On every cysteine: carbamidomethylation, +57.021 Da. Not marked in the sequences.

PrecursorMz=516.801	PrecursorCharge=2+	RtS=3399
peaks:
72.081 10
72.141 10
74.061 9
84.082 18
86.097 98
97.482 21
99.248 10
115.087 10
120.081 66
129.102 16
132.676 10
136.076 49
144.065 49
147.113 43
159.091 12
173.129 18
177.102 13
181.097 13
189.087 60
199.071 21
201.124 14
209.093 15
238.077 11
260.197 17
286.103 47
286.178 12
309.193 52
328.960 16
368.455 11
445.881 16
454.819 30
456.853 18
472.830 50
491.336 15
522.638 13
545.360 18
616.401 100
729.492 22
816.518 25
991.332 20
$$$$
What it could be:
1. DTSLATLALK - 99%
Monoisotopic mass: 1031.5863 Da
Share of listed intensity explained: 50%
Bonds covered: 6 of 9
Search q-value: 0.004
From protein: Exportin-1 C-terminal domain-containing protein (GSPATT00016384001, A0DEU1)
Residues: 287-296
Taxon: Paramecium tetraurelia
Order not shown by the fragments: D1-T2, T6-A8
Peak identities: y(6) (616.40), L/I immonium (86.10), a(2) (189.09), b(3)-H2O (286.10), y(1) (147.11), y(8) (816.52), y(7) (729.49), b(2)-H2O (199.07), int(SL-CO) (173.13), y(5) (545.36), K-NH3 immonium (84.08), y(2) (260.20), y(1)-H2O (129.10), int(SL) (201.12), int(LAT) (286.18), T immonium (74.06)

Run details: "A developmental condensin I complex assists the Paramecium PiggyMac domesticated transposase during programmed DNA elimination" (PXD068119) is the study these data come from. This one is from Paramecium tetraurelia. Enzyme: trypsin. Which instrument? timsTOF Pro 2.